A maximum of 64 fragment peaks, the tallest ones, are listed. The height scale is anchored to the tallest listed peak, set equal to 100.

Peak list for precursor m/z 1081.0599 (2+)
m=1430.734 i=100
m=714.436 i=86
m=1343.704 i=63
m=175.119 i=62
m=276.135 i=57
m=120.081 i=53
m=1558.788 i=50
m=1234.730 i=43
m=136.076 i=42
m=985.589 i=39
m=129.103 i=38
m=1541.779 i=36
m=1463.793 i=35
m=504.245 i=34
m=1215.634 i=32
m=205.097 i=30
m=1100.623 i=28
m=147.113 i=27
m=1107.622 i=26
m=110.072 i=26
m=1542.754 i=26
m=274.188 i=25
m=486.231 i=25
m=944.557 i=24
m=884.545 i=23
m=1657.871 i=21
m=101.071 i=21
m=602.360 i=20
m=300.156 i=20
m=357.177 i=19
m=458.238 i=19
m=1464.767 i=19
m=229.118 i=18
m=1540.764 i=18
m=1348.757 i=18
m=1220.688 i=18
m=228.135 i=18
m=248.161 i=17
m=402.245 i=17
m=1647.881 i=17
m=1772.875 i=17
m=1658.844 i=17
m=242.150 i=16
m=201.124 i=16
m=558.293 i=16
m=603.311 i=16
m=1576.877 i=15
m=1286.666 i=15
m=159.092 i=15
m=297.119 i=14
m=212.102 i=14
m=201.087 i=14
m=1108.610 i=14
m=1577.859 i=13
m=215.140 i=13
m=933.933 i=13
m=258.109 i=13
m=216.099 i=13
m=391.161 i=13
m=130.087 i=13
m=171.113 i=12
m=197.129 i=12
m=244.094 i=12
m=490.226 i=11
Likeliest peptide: FGALDVQSGADDTGLPMLVVR (90%)
Modifications: none; Molecular formula: C94H153N25O31S; Calculated mass: 2160.0885 Da; Precursor mass error: +7.7 ppm; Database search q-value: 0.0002; Residues whose order the peaks leave open: F1-G2, G14-L15, P16-V19
Peak annotations: 101.071 -> imm Q, 120.081 -> imm F, 171.113 -> int GL, 175.119 -> y(1), 201.124 -> int LD-CO, 205.097 -> b(2), 216.099 -> int QS, 228.135 -> int VQ, 229.118 -> int LD, 242.150 -> int GAL, 244.094 -> int GAD, 274.188 -> y(2), 276.135 -> b(3), 300.156 -> int ALD, 357.177 -> int GALD, 486.231 -> b(5)-H2O, 504.245 -> b(5), 603.311 -> b(6), 714.436 -> y(6), 884.545 -> y(8), 985.589 -> y(9), 1100.623 -> y(10), 1215.634 -> y(11), 1286.666 -> y(12), 1343.704 -> y(13), 1430.734 -> y(14), 1540.764 -> y(15)-H2O, 1541.779 -> y(15)-NH3, 1558.788 -> y(15), 1657.871 -> y(16), 1772.875 -> y(17)

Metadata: The enzyme used for digestion was trypsin. Instrument | Q Exactive.